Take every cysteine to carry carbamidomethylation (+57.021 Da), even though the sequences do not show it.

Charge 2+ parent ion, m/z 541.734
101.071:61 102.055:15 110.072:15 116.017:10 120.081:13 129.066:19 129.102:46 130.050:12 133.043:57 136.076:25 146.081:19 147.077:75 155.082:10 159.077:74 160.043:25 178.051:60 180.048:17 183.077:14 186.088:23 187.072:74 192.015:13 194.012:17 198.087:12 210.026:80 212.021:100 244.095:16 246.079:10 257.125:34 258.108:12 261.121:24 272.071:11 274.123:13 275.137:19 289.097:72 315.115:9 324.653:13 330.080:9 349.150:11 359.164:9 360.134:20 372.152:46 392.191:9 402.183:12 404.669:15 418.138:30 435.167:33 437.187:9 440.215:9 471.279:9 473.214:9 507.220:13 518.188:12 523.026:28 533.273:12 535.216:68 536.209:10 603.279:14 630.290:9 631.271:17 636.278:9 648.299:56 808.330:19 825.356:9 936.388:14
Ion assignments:
m/z 147.08: y2
m/z 275.14: y3
m/z 435.17: y4
m/z 187.07: b2
m/z 244.10: b3
m/z 372.15: b4
m/z 535.22: b5
m/z 648.30: b6
m/z 808.33: b7
m/z 936.39: b8
m/z 129.07: y2-H2O
m/z 257.13: y3-H2O
m/z 258.11: y3-NH3
m/z 418.14: y4-NH3
m/z 518.19: b5-NH3
m/z 630.29: b6-H2O
m/z 631.27: b6-NH3
m/z 159.08: a2
m/z 507.22: a5
m/z 349.15: internal GQY
m/z 360.13: internal CQA
m/z 402.18: internal LCQ
m/z 437.19: internal YLC
m/z 101.07: immonium Q
m/z 133.04: immonium C(cam)
m/z 136.08: immonium Y
Assignment: DAGQYLCQAG
Estimated confidence: 0.99
Mods: only the fixed ones
Elemental formula: C44H67N13O17S
Monoisotopic mass: 1081.4499 Da
Share of listed intensity explained: 51%
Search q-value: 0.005
Species: Homo sapiens
Order not fixed by the main ion series: D1-A2, A9-G10

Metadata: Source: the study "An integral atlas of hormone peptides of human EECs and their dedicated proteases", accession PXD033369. The sample originates from Homo sapiens. Recorded for this sample: genotype: wild type. Peptides analyzed as is, no protease digest. Analysis was carried out on Orbitrap Exploris 480.